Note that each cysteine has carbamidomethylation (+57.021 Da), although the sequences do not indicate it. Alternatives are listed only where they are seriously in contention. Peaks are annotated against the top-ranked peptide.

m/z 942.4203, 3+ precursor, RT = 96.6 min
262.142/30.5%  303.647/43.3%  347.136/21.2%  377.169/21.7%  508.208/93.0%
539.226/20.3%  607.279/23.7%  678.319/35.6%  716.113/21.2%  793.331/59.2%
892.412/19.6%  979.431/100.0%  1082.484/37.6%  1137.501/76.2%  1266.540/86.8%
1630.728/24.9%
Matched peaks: y2 +DK 262.142 | y3 +D 377.169 | y4 +M 508.208 | y5 +V 607.279 | y6 +A 678.319 | y7 +D 793.331 | y8 +V 892.412 | y9 +S 979.431 | y11 +SA 1137.501 | y12 +E 1266.540 | b10 1082.484
Putative peptide: IKSFDTGDSMYNSLESASVDAVMDDK
Confidence: 90%
Mods: none
Molecular formula: C118H185N29O47S2
Mass error: -1.0 ppm
Intensity explained: 82%
Cleavages seen: 11 of 25
From protein: ABC transporter substrate-binding protein/permease (IGS65_004085, A0AAX1K5A2)
Protein positions: 158-183
Taxon: Streptococcus mutans
Neutral mass: 2824.239 Da

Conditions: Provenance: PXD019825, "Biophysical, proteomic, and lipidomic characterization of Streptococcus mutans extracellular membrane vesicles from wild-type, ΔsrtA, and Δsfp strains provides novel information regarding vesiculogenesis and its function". Sample origin: Streptococcus mutans serotype C. Conditions of this sample: material: cytoplasmic membrane; medium: Terleckyj defined medium; genotype: sfp deletion. Digest: trypsin. The measurements were made on Q Exactive HF.